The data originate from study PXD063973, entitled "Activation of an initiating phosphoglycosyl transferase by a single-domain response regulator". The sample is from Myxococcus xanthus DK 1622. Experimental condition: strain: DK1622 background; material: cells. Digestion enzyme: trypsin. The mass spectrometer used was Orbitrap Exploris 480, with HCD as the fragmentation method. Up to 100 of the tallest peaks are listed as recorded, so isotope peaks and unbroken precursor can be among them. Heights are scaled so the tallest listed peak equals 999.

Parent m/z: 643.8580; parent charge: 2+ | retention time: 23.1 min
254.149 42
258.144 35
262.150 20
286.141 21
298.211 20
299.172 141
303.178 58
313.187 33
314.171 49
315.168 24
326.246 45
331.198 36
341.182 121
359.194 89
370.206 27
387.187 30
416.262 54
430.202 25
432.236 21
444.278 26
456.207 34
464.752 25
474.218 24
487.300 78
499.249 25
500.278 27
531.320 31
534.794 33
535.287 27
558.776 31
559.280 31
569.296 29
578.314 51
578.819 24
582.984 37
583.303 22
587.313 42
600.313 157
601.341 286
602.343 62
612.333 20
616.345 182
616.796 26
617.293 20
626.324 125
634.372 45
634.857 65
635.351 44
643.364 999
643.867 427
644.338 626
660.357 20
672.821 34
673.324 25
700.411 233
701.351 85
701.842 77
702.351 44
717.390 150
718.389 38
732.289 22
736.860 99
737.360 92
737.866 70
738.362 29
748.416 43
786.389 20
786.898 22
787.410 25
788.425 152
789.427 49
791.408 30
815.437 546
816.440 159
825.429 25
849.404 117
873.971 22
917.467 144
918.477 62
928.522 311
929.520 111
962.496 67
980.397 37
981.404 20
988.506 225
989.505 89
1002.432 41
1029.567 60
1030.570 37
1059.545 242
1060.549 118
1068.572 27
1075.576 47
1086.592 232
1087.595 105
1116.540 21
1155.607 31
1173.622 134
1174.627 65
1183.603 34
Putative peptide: LSGTLDVNALQR
Match probability: 99%
Alternatives: none in contention
Mods: none; Molecular formula: C54H95N17O19; Error: +1.9 ppm; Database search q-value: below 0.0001; Protein match: Non-ribosomal peptide synthetase/polyketide synthase (MXAN_3779, Q1D5W2); Taxon: Myxococcus xanthus; Order not shown by the fragments: Q11-R12
Assignments: b3 at 258.144, int. NAL at 299.172, y2 at 303.178, int. ALQ at 313.187, a4 at 331.198, b4-H2O at 341.182, b4 at 359.194, int. GTLD at 387.187, y3 at 416.262, y4 at 487.300, y10-H2O²⁺ at 534.794, y10-NH3²⁺ at 535.287, b6-H2O at 569.296, y11-H2O²⁺ at 578.314, y11-H2O²⁺ isotope at 578.819, y5 at 601.341, y5 isotope at 602.343, precursor-H2O²⁺ at 634.857, y6 at 700.411, y7 at 815.437, y7 isotope at 816.440, y8 at 928.522, y8 isotope at 929.520, y9 at 1029.567, y9 isotope at 1030.570, y10-H2O at 1068.572, y10 at 1086.592, y10 isotope at 1087.595, y11-H2O at 1155.607, y11 at 1173.622, y11 isotope at 1174.627